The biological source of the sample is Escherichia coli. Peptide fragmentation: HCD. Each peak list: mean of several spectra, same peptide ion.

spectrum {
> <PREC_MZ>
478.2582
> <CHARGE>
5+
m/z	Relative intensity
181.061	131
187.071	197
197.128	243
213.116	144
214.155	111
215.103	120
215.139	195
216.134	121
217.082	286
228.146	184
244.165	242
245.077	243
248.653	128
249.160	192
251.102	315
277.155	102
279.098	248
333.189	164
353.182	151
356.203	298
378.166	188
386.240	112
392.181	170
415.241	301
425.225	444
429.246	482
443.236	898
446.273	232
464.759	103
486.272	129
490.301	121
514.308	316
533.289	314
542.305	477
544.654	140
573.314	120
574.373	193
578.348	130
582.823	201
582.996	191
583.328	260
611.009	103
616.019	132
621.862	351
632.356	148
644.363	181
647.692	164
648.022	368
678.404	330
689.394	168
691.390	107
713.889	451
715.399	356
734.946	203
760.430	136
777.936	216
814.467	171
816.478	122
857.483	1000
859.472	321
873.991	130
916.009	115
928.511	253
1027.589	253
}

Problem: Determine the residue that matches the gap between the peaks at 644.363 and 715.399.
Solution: The gap comes to 71.036. The residue that fits is alanine (A), residue mass 71.037.

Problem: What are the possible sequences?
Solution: ADEIQIYKYVVHNVAHRFGK
Reliability: 0.99

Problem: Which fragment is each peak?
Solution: b2+ (187.071); y3-H2O+ (333.189); y17^5 (415.241); y8++ (464.759); internal KYVV (490.301); y9++ (533.289); y14+++ (573.314); y10++ (582.823); y10++ M+1 (583.328); y15+++ (611.009); y11++ (632.356); y5+ (644.363); y17+++ (691.390); y12++ (713.889); y6+ (715.399); y13++ (777.936); y7+ (814.467); y14++ (859.472); y15++ (916.009); y8+ (928.511)